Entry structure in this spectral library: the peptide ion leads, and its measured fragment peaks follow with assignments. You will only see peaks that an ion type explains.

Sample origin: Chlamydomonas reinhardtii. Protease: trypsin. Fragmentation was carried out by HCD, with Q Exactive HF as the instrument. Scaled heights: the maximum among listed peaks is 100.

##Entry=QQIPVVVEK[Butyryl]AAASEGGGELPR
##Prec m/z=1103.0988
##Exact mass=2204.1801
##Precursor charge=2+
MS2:
169.1329	81% internal-PV-CO
175.1185	14% y1
197.1278	35% internal-PV
240.0972	9% b2-NH3
255.1448	6% y2-NH3
270.1808	3% internal-K[Butyryl]A
272.1707	63% y2
296.1960	56% internal-PVV
310.2115	3% internal-IPV
328.1880	6% internal-EK[Butyryl]
341.2173	3% internal-K[Butyryl]AA
353.1802	31% b3-NH3
381.2134	3% internal-EK[Butyryl]A-H2O
385.2542	29% y3
395.2646	27% internal-PVVV
399.2231	4% internal-EK[Butyryl]A
409.2434	3% internal-VEK[Butyryl]-H2O
427.2557	10% internal-VEK[Butyryl]
450.2336	22% b4-NH3
470.2588	3% internal-EK[Butyryl]AA
498.2903	4% internal-VEK[Butyryl]A
514.2972	5% y4
524.3068	25% internal-PVVVE
526.3250	6% internal-VVEK[Butyryl]
549.3016	100% b5-NH3
571.3182	9% y5
628.3404	13% y6
648.3696	61% b6-NH3
685.3609	45% y7
722.4427	16% internal-PVVVEK[Butyryl]
747.4388	26% b7-NH3
796.3882	2% y8-H2O
814.4037	27% y8
876.4733	4% b8-NH3
883.4197	3% y9-H2O
901.4351	76% y9
954.4555	3% y10-H2O
972.4716	65% y10
1043.5089	84% y11
1074.6140	7% b9-NH3
1114.5463	75% y12
1145.6572	8% b10-NH3
1216.6846	3% b11-NH3
1312.6853	42% y13
1423.7180	11% y14-H2O
1441.7268	84% y14
1540.7960	89% y15
1639.8582	54% y16
1738.9138	3% y17
1739.9058	3% y17 iso1
1835.9860	12% y18
Confidence: strong

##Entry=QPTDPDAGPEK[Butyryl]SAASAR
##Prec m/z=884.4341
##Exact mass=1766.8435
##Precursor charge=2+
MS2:
175.1193	18% y1
209.0913	8% b2-NH3
217.0818	12% internal-TD
246.1554	8% y2
284.1240	15% internal-PDA
328.1130	7% internal-DPD
333.1868	11% y3
341.1447	8% internal-PDAG
404.2243	10% y4
425.1669	46% b4-NH3
429.1631	5% internal-TDPD
475.2621	8% y5
493.7625	5% y9++
562.2927	28% y6
637.2483	23% b6-NH3
654.8261	7% y13-H2O++
663.8381	29% y13++
708.2841	10% b7-NH3
760.4350	13% y7
765.3031	5% b8-NH3
820.3995	28% y16++
986.5266	43% y9
1043.5477	100% y10
1114.5894	37% y11
1229.5990	7% y12
1308.6572	4% y13-H2O
1326.6635	19% y13
Confidence: strong

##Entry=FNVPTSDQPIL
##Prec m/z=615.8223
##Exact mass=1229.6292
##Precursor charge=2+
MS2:
234.1237	8% a2
245.0916	10% b2-NH3
245.1863	5% y2
262.1182	100% b2
268.1284	3% internal-PTS-H2O
286.1390	3% internal-PTS
331.1253	6% internal-SDQ
333.1899	2% a3
342.2388	17% y3
361.1863	18% b3
401.1659	23% internal-PTSD
432.1711	3% internal-TSDQ
452.2842	3% y4-H2O
458.2357	2% b4
529.2242	43% internal-PTSDQ
626.2740	9% internal-PTSDQP
628.2972	6% b6-H2O
646.3134	4% b6
743.3394	2% b7-H2O
761.3397	4% b7
861.4119	6% a8
870.4637	6% y8
871.3878	5% b8-H2O
872.3822	11% b8-NH3
889.4039	36% b8
Confidence: very strong